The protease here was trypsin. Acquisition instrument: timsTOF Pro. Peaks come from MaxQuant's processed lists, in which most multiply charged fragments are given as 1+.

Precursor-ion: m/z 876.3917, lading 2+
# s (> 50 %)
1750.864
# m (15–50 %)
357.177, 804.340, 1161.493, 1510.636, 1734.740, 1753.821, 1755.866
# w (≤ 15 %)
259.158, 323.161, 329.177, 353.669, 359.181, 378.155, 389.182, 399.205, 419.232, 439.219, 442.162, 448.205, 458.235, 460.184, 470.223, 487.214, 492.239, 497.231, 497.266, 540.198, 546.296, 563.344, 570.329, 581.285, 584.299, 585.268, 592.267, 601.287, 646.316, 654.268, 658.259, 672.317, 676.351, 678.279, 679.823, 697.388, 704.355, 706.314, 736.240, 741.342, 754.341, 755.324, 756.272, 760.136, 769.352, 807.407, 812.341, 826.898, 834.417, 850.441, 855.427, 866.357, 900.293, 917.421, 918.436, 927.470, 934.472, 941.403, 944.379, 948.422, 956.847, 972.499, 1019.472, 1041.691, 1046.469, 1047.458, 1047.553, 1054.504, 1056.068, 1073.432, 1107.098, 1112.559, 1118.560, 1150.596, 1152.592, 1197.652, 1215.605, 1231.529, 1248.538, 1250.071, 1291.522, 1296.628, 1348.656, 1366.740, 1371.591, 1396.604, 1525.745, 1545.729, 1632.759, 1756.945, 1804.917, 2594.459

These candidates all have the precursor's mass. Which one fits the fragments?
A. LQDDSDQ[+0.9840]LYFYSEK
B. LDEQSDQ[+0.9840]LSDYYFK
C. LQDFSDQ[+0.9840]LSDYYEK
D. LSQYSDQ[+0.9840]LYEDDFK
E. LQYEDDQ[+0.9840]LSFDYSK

C, namely LQDFSDQ[+0.9840]LSDYYEK. For the b and y ions, the match counts are 2 for A, 0 for B, 10 for C, 2 for D and 1 for E.

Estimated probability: 0.90
Assignments:
m/z 439.219: y3 +YEK
m/z 804.340: y6 +SDY
m/z 917.421: y7 +L
m/z 1046.469: y8 +Q[+0.9840]
m/z 1161.493: y9 +D
m/z 1248.538: y10 +S
m/z 1510.636: y12 +DF
m/z 357.177: b3 +LQD
m/z 706.314: b6 +FSD
m/z 948.422: b8 +Q[+0.9840]L
m/z 487.214: b4-NH3
m/z 329.177: a3
m/z 442.162: int DYY